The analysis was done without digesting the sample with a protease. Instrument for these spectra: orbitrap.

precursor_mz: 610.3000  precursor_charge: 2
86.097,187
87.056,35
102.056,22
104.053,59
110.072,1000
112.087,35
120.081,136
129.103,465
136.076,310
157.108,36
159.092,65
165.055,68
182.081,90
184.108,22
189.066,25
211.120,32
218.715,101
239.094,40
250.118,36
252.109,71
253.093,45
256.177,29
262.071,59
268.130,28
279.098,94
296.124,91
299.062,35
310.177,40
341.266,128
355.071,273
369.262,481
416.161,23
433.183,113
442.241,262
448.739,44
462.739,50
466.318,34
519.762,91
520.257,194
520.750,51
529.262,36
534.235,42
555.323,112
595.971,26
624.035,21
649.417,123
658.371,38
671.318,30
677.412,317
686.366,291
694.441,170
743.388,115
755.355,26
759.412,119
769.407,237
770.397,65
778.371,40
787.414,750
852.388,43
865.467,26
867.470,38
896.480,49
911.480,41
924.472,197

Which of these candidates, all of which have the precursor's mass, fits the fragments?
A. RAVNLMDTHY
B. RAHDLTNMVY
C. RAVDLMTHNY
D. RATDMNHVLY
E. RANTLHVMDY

RAVDLMTHNY, candidate C. b and y ions that find a matching peak: 2 for A, 2 for B, 11 for C, 2 for D and 2 for E.

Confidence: 0.99
Fragment assignments: 182.081 is y1, 296.124 is y2, 433.183 is y3, 534.235 is y4, 442.241 is b4, 555.323 is b5, 686.366 is b6, 787.414 is b7, 924.472 is b8, 462.739 is b8^2, 519.762 is b9^2, 279.098 is y2-NH3, 416.161 is y3-NH3, 211.120 is b2-NH3, 769.407 is b7-H2O, 658.371 is a6, 896.480 is a8, 252.109 is int(HN), 86.097 is imm. L/I, 87.056 is imm. N, 104.053 is imm. M, 110.072 is imm. H, 112.087 is imm. R-NH3, 136.076 is imm. Y